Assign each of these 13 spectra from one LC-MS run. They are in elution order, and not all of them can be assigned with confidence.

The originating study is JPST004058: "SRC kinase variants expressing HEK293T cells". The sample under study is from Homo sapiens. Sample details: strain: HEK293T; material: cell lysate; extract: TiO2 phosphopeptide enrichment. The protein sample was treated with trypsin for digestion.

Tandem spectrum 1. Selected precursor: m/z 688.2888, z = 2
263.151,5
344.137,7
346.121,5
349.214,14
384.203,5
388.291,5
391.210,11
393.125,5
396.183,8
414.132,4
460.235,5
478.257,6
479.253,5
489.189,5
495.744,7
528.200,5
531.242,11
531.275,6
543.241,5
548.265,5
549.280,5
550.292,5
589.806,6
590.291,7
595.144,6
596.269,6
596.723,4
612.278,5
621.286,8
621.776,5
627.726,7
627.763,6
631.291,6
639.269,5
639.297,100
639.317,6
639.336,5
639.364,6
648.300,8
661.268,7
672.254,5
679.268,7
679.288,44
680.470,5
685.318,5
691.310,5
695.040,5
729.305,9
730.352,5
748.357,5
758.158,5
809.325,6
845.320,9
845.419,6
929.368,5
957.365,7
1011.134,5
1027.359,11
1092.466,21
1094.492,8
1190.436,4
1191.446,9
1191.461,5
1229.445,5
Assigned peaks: {"349.214": "y3+", "478.257": "y4+", "549.280": "y5+", "845.320": "y7+", "1190.436": "y10+", "531.242": "b5+", "1027.359": "b9+", "1229.445": "b11+", "460.235": "y4-H2O+", "531.275": "y5-H2O+", "1092.466": "y10-H3PO4+", "729.305": "b7-H3PO4+", "929.368": "b9-H3PO4+", "639.297": "parent-H3PO4++", "679.288": "parent-H2O++", "346.121": "internal SEE"}
Leading candidate: GKSEEES[Phospho]AETTK
Confidence: 0.90
Competing matches: nothing close
Calculated monoisotopic mass: 1374.5552 Da | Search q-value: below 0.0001

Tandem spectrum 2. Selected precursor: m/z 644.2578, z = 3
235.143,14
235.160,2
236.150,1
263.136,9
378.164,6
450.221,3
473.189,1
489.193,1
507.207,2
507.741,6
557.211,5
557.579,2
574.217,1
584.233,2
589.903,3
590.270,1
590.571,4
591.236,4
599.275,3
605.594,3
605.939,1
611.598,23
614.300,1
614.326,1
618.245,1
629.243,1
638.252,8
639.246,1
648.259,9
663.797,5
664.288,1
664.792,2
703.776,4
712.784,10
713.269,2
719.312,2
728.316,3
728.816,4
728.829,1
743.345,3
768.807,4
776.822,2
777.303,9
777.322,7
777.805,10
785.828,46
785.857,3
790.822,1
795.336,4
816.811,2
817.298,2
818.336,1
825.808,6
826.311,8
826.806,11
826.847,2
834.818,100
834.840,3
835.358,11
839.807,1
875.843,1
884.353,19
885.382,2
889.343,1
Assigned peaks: {"777.303": "y10++", "834.818": "y11++", "884.353": "y12++", "589.903": "y12+++", "263.136": "b2+", "378.164": "b3+", "728.316": "y10-H3PO4++", "785.828": "y11-H3PO4++", "825.808": "y11-H2O++", "826.311": "y11-NH3++", "835.358": "y12-H3PO4++", "875.843": "y12-NH3++", "235.143": "a2+", "611.598": "parent-H3PO4+++", "638.252": "parent-H2O+++", "728.816": "y10-H3PO4++ isotope", "777.805": "y10++ isotope", "826.806": "y11-NH3++ isotope"}
Leading candidate: YVDT[Phospho]YKY[Phospho]LEEEYR
Confidence: 0.30
Competing matches: YVDT[Phospho]YKYLEEEY[Phospho]R (0.15); YVDTYKY[Phospho]LEEEY[Phospho]R (0.15); YVDT[Phospho]Y[Phospho]KYLEEEYR (0.10); something else (0.30)
The site of the modification is ambiguous.

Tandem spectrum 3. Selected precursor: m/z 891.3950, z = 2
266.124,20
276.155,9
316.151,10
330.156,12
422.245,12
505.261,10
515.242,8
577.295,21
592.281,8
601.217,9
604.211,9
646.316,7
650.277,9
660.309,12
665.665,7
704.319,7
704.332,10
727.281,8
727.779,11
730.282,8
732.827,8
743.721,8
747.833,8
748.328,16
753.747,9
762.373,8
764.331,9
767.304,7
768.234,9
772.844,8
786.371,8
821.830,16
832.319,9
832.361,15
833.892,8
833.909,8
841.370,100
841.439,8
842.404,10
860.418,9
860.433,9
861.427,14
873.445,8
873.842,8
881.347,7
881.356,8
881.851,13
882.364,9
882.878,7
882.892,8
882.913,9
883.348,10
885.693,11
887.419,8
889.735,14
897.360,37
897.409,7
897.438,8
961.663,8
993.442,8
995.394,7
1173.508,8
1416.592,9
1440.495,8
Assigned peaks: {"660.309": "y6+", "860.418": "y8+", "577.295": "y11++", "704.319": "y13++", "747.833": "y14++", "842.404": "parent-H3PO4++", "882.878": "parent-NH3++"}
Leading candidate: SEASSS[Phospho]PPVVTSSSHSR
Confidence: 0.60
Competing matches: SEASS[Phospho]SPPVVTSSSHSR (0.25); something else (0.15)
The site of the modification is ambiguous.

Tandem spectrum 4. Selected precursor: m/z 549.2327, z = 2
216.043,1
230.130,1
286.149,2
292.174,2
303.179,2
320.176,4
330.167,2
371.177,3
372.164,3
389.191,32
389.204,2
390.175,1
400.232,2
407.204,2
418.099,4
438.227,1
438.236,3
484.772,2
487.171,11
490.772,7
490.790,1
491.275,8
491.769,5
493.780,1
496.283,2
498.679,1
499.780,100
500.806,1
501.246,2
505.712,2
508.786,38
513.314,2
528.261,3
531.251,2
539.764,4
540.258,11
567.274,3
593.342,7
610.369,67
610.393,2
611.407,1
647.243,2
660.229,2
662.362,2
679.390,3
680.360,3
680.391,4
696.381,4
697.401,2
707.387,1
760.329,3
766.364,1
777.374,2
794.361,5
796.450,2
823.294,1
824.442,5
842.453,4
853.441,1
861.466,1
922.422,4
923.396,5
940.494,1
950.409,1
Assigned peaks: {"438.236": "y3+", "567.274": "y4+", "680.360": "y5+", "923.396": "y6+", "505.712": "y7++", "418.099": "b3+", "660.229": "b5+", "823.294": "b6+", "662.362": "y5-H2O+", "216.043": "immonium Y(ph)"}
Leading candidate: SSY[Phospho]LEYQK
Confidence: 0.90
Competing matches: nothing close
Calculated monoisotopic mass: 1096.4478 Da | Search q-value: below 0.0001

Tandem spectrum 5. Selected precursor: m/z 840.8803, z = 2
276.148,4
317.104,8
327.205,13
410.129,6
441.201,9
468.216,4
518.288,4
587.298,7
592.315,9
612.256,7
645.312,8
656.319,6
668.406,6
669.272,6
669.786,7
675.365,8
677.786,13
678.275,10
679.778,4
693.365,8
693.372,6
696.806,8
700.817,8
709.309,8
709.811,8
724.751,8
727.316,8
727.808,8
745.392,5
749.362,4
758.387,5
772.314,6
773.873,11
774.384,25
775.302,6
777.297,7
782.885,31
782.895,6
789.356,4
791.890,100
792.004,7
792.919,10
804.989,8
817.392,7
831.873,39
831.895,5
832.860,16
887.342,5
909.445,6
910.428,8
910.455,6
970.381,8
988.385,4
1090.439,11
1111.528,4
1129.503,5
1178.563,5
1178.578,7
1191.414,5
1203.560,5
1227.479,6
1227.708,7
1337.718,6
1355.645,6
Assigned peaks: {"518.288": "y4+", "772.314": "y6+", "887.342": "y7+", "988.385": "y8+", "677.786": "y11++", "727.316": "y12++", "327.205": "b3+", "592.315": "b5+", "693.365": "b6+", "909.445": "b8+", "587.298": "y5-H3PO4+", "789.356": "y7-H3PO4+", "970.381": "y8-H2O+", "669.272": "y11-NH3++", "1355.645": "y12-H3PO4+", "675.365": "b6-H2O+", "1178.578": "b11-H3PO4+", "791.890": "parent-H3PO4++", "831.873": "parent-H2O++", "910.455": "b8+ isotope"}
Leading candidate: NIVQHTTDSS[Phospho]LEEK
Confidence: 0.70
Competing matches: NIVQHTTDS[Phospho]SLEEK (0.30)
The site of the modification is ambiguous.

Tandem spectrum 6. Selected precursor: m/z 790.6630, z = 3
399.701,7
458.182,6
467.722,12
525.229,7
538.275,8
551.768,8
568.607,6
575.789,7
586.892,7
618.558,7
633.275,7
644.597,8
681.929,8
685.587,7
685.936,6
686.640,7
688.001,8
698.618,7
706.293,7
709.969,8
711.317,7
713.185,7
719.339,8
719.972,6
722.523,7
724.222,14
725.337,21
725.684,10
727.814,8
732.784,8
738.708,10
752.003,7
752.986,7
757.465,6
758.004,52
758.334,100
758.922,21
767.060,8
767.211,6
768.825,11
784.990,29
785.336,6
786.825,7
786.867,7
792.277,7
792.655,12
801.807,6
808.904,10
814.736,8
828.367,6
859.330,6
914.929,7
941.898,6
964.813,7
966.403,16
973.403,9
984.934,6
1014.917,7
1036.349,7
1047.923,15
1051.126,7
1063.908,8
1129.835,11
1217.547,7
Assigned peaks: {"467.722": "y8++", "525.229": "y9++", "633.275": "y11++", "711.317": "y12++", "1063.908": "b18++", "1014.917": "b18-H3PO4++", "758.004": "parent-H3PO4+++", "784.990": "parent-NH3+++", "758.334": "parent-H3PO4+++ isotope"}
Leading candidate: DVLLS[Phospho]S[Phospho]SSRTDDHHGTEEPK
Confidence: 0.30
Competing matches: DVLLS[Phospho]SSS[Phospho]RTDDHHGTEEPK (0.15); DVLLS[Phospho]SS[Phospho]SRTDDHHGTEEPK (0.15); DVLLSS[Phospho]S[Phospho]SRTDDHHGTEEPK (0.10); something else (0.30)
The site of the modification is ambiguous.

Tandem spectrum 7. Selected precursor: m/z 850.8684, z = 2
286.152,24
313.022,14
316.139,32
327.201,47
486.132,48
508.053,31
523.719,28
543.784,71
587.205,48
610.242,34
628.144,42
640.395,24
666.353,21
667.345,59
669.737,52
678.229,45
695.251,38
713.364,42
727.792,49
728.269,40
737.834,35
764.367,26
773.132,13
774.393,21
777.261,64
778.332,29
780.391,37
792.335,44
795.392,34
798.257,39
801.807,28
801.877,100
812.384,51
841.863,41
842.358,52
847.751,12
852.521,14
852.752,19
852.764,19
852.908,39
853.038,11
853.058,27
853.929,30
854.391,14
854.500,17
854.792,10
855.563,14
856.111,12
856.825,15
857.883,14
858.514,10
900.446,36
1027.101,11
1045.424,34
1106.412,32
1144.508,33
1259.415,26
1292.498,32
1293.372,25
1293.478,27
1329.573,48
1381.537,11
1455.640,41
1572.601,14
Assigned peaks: {"666.353": "y6+", "795.392": "y7+", "1381.537": "y11+", "678.229": "b4+", "1106.412": "b8+", "1292.498": "b10+", "728.269": "b11++", "801.877": "parent-H3PO4++", "841.863": "parent-H2O++", "842.358": "parent-NH3++"}
Leading candidate: RYY[Phospho]DEVEAEGYVK
Confidence: 0.70
Competing matches: RY[Phospho]YDEVEAEGYVK (0.30)
The site of the modification is ambiguous.

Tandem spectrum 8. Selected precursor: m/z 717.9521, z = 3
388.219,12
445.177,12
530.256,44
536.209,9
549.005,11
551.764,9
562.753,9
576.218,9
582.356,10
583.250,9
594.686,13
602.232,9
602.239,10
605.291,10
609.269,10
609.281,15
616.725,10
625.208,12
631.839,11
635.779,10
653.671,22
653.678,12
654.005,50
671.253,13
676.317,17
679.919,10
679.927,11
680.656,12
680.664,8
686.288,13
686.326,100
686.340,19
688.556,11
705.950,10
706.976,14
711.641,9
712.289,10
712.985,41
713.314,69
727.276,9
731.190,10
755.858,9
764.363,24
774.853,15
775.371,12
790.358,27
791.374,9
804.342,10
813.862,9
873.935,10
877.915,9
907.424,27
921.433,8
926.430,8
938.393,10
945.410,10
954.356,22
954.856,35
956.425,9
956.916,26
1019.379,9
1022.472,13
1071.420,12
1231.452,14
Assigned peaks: {"388.219": "y4+", "790.358": "y8+", "1071.420": "b8+", "536.209": "b8++", "1231.452": "b9+"}
Leading candidate: YVHY[Phospho]EIDAC[Carbamidomethyl]MDSEAPGSK
Confidence: 0.55
Competing matches: something else (0.45)

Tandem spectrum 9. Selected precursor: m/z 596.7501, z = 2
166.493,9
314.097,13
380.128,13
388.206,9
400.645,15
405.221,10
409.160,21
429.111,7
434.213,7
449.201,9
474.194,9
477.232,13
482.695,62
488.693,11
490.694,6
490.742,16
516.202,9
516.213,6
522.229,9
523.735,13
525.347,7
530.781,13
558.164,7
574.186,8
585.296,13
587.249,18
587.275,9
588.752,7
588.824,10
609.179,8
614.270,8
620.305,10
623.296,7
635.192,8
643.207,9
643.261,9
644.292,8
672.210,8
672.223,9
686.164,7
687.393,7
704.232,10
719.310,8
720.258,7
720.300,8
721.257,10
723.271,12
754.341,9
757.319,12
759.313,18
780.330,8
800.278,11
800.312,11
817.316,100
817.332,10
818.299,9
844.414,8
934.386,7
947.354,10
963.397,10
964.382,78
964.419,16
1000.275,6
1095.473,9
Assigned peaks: {"477.232": "y4+", "720.258": "y5+", "817.316": "y6+", "409.160": "y6++", "964.382": "y7+", "482.695": "y7++", "800.278": "y6-NH3+", "400.645": "y6-NH3++", "947.354": "y7-NH3+"}
Leading candidate: DIFPY[Phospho]SENK
Confidence: 0.99
Competing matches: nothing close
Calculated monoisotopic mass: 1191.4849 Da | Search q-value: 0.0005

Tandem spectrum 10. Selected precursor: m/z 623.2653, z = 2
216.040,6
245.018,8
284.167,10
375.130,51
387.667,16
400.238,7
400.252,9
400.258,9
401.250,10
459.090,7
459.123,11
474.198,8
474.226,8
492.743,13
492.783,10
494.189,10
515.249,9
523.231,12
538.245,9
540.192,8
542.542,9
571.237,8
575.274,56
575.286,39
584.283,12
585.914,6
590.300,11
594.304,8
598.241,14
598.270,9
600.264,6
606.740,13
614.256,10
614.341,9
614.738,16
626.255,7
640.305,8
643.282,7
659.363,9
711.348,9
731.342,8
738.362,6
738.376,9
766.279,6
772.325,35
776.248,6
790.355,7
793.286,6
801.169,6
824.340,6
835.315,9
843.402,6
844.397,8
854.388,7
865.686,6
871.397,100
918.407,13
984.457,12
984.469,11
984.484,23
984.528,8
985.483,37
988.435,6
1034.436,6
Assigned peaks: {"375.130": "y2+", "474.198": "y3+", "400.258": "b4+", "643.282": "b5+", "772.325": "b6+", "871.397": "b7+", "984.484": "b8+", "492.743": "b8++", "626.255": "b5-NH3+", "843.402": "a7+", "614.256": "parent-H2O++", "216.040": "immonium Y(ph)"}
Leading candidate: KATVY[Phospho]EVIY[Phospho]
Confidence: 0.99
Competing matches: nothing close
Calculated monoisotopic mass: 1244.5131 Da | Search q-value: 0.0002

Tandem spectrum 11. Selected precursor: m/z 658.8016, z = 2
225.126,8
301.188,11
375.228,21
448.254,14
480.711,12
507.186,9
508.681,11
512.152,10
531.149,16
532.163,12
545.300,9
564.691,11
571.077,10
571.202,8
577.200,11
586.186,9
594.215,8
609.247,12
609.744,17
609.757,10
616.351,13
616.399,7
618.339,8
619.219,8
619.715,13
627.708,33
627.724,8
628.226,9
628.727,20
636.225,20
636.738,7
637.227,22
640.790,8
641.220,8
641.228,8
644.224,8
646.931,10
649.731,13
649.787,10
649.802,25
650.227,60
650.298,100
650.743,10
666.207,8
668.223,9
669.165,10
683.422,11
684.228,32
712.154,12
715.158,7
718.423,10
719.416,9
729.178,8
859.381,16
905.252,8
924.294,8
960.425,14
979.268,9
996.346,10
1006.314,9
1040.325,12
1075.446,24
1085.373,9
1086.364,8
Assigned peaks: {"301.188": "y3+", "448.254": "y4+", "545.300": "y5+", "616.351": "y6+", "859.381": "y7+", "960.425": "y8+", "480.711": "y8++", "1075.446": "y9+", "225.126": "b2-NH3+", "684.228": "b5-NH3+", "649.787": "parent-H2O++", "650.298": "parent-NH3++", "531.149": "internal DTY[Phospho]A"}
Leading candidate: QLDTY[Phospho]APFPGK
Confidence: 0.99
Competing matches: nothing close
Calculated monoisotopic mass: 1315.5850 Da | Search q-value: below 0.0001

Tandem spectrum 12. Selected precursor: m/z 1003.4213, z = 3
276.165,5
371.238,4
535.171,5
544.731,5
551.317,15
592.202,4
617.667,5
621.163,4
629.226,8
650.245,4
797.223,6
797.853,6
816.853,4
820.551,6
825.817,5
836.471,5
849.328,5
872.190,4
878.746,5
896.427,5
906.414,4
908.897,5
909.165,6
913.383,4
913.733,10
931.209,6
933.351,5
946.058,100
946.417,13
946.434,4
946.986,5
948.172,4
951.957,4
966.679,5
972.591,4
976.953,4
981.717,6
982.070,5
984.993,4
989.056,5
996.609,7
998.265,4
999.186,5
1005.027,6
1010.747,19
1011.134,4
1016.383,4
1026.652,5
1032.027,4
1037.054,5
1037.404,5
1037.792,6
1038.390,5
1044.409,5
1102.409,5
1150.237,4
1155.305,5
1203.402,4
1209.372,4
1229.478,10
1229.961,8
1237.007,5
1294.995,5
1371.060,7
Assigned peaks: {"1229.478": "y20++", "946.058": "y24+++", "551.317": "b6+"}
Leading candidate: TAPPALPTGYDSEEEEESRPMSY[Phospho]DEK
Confidence: 0.15
Competing matches: TAPPALPTGYDSEEEEESRPMS[Phospho]YDEK (0.15); TAPPALPTGYDSEEEEES[Phospho]RPMSYDEK (0.10); TAPPALPTGY[Phospho]DSEEEEESRPMSYDEK (0.10); something else (0.50)
The site of the modification is ambiguous.

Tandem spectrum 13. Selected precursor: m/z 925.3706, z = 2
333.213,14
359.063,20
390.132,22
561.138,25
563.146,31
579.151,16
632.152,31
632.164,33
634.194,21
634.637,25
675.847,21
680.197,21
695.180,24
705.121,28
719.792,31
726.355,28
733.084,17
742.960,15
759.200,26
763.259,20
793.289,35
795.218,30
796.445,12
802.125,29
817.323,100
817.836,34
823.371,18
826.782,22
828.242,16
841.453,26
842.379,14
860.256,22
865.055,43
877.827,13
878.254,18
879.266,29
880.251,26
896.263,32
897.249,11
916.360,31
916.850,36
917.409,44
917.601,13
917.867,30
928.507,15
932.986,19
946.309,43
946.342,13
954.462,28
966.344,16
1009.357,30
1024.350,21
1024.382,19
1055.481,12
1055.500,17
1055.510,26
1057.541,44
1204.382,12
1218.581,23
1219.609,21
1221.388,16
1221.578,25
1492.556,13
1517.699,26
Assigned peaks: {"333.213": "y3+", "726.355": "y6+", "954.462": "y8+", "1055.510": "y9+", "1218.581": "y10+", "817.323": "y13++", "632.164": "b5+", "795.218": "b6+", "896.263": "b7+", "1009.357": "b8+", "823.371": "y7-H2O+", "878.254": "b7-H2O+", "1221.388": "b10-H2O+", "916.360": "parent-H2O++", "916.850": "parent-NH3++", "579.151": "internal GDY[Phospho]Y"}
Leading candidate: TDGDY[Phospho]YTLDDMFVSK
Confidence: 0.98
Competing matches: nothing close
Calculated monoisotopic mass: 1848.7165 Da